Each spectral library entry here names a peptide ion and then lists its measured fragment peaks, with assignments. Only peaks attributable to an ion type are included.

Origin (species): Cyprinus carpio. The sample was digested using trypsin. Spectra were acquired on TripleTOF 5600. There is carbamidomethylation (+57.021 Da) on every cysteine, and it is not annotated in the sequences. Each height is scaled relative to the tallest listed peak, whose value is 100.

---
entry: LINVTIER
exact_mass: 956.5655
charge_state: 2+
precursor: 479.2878
MZ: [199.179, 287.138, 304.162, 341.217, 400.213, 518.291, 617.366, 714.377, 731.403, 827.468, 844.494]
y: [16, 6, 3, 7, 5, 29, 14, 3, 100, 4, 7]
annotation: ["a2", "y2-NH3", "y2", "b3", "y3-NH3", "y4", "y5", "y6-NH3", "y6", "y7-NH3", "y7"]
ID confidence: very high